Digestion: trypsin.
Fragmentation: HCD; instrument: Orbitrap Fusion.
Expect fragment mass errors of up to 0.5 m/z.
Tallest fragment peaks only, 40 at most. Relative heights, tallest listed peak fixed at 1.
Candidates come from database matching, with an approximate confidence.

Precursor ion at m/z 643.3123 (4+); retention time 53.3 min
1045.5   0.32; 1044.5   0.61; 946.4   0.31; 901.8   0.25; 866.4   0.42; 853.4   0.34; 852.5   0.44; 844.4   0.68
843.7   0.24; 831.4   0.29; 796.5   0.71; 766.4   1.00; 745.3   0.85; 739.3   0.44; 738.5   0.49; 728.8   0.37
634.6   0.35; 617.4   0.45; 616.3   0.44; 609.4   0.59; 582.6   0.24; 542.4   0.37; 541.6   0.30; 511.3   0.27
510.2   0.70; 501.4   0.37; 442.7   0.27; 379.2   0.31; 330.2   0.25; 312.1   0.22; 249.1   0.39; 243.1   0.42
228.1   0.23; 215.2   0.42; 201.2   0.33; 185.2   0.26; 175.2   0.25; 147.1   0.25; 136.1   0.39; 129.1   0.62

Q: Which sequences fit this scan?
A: HQLMVEQLDNETWDAAADTVRK, 99%

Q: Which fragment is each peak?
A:
mz,ion
147.1,y1
831.4,y8
946.4,y9
617.4,y11 2+
796.5,y14 2+
379.2,b3
510.2,b4
609.4,b5
738.5,b6
866.4,b7
129.1,y1-H2O
511.3,b4 isotope

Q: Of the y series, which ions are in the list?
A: y1, y8, y9, y11 and y14.

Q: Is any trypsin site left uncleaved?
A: Yes, 1: after R21.

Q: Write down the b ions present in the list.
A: b3, b4, b5, b6 and b7.

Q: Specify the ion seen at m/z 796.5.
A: What appears at m/z 796.5 is y14 2+, namely the last 14 residues (DNETWDAAADTVRK), charge 2+.